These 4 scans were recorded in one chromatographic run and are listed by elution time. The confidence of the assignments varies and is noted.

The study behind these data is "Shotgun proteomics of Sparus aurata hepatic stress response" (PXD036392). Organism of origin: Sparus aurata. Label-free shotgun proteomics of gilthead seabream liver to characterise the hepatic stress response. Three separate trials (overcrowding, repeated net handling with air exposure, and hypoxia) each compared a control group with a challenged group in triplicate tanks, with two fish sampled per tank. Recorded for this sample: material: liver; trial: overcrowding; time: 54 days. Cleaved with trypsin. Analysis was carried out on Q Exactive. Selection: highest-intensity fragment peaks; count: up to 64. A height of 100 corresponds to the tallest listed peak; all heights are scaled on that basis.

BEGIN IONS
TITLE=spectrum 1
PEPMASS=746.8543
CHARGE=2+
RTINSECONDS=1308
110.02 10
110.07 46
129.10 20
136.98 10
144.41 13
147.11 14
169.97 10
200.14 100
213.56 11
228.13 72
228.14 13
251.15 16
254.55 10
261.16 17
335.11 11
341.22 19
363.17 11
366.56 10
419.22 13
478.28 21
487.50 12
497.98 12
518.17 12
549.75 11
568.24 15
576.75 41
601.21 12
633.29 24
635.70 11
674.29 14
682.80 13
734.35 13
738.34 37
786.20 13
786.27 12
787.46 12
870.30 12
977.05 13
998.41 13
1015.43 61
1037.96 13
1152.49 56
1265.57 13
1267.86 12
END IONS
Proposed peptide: NIIHGSDSVESANK plus a sodium ion in place of a proton (+21.982 Da), site not determined
Estimated confidence: 40%
What each peak is:
- 110.07: Imm-H
- 129.10: y1-H2O
- 147.11: y1
- 200.14: a2
- 228.13: b2
- 251.15: int(IH)
- 261.16: y2
- 341.22: b3
- 419.22: y4
- 478.28: b4
- 568.24: y11-NH3²⁺
- 576.75: y11²⁺
- 633.29: y12²⁺
- 738.34: p-NH3²⁺
- 998.41: y10-NH3
- 1015.43: y10
- 1152.49: y11
- 1265.57: y12

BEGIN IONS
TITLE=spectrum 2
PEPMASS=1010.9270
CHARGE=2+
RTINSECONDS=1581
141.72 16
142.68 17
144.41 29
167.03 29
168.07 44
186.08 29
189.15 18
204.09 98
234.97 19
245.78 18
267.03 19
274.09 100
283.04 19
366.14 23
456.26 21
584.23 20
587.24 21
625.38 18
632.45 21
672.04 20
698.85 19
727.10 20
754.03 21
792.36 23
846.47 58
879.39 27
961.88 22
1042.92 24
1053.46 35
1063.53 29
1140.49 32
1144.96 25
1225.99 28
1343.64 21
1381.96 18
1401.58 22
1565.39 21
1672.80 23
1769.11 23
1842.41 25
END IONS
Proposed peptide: VDGSSSSSSSSSSSSWEQSR
Estimated confidence: 55%
Close rivals: VDGSSSSSSSSSSSWEQSRS (25%)
The fragments do not clearly separate these candidates.
What each peak is, assuming the first:
- 792.36: y6
- 879.39: y7
- 1053.46: y9
- 1140.49: y10
- 1401.58: y13

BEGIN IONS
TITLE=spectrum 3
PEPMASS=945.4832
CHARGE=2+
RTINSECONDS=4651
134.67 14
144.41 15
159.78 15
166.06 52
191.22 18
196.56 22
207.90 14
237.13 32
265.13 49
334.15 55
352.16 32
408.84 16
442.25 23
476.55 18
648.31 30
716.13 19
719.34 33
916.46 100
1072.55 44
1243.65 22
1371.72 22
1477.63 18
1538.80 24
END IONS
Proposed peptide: (fo)-HVSPAGAAVGVPLTEEEAK
Estimated confidence: 40%
What each peak is:
- 166.06: b1
- 237.13: a2
- 265.13: b2
- 334.15: b3-H2O
- 352.16: b3
- 648.31: b7
- 719.34: b8
- 916.46: y8
- 1072.55: y10
- 1538.80: y16

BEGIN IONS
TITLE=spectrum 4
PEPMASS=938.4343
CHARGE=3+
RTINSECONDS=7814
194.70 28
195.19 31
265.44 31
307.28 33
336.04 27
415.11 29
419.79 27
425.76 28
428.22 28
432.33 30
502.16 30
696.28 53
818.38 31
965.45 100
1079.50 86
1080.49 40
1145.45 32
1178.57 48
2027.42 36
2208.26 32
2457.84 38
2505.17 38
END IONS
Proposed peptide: C(pyrocam)KDDEYTHLYTLIVNPDNTYEVK
Estimated confidence: 35%
What each peak is:
- 502.16: b4
- 696.28: b11-H2O²⁺
- 818.38: b13²⁺
- 965.45: y8
- 1079.50: y9
- 1145.45: b9
- 1178.57: y10